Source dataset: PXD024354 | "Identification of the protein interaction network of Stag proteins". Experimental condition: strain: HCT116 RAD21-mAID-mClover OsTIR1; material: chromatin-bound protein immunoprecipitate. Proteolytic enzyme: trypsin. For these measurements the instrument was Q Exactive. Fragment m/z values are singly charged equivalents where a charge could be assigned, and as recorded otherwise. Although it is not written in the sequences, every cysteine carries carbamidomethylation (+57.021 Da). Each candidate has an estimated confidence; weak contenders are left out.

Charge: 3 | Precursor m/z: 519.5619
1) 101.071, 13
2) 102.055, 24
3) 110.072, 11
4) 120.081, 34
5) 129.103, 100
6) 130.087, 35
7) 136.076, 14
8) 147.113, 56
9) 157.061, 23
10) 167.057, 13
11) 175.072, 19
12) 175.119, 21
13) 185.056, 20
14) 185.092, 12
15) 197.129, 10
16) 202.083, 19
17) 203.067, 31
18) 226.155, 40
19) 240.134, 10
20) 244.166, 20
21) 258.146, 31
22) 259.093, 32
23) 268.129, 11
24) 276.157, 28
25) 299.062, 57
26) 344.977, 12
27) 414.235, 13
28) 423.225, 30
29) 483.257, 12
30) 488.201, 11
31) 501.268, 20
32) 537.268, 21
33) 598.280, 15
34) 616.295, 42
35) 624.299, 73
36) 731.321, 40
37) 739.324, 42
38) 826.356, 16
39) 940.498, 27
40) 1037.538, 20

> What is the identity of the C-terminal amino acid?
Lysine (K)

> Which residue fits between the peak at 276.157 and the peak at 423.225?
The two peaks differ by 147.068; this matches phenylalanine (F), residue mass 147.068.

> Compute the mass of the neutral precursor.
The expression (m/z − 1.00728) × 3 evaluates to 1555.664 Da.

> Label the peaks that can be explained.
* 147.113 = y1
* 276.157 = y2
* 423.225 = y3
* 537.268 = y4
* 624.299 = y5
* 739.324 = y6
* 826.356 = y7
* 226.155 = b2
* 414.235 = b4
* 501.268 = b5
* 616.295 = b6
* 731.321 = b7
* 129.103 = y1-H2O
* 130.087 = y1-NH3
* 258.146 = y2-H2O
* 483.257 = b5-H2O
* 598.280 = b6-H2O
* 175.072 = int(SD-CO)
* 185.056 = int(SD-H2O)
* 185.092 = int(PS)
* 202.083 = int(SN)
* 203.067 = int(SD)
* 488.201 = int(PSTSD)
* 102.055 = imm E
* 120.081 = imm F

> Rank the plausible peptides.
1. KPSTSDDSDSNFEK (confidence 99%)

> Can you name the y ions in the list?
y1, y2, y3, y4, y5, y6 and y7.

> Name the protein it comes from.
DNA topoisomerase 2-alpha (TOP2A, P11388), residues 1467 to 1480.

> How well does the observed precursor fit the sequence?
The theoretical m/z is 519.5619, which gives an error of 0.0 ppm.

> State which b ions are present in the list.
b2, b4, b5, b6 and b7.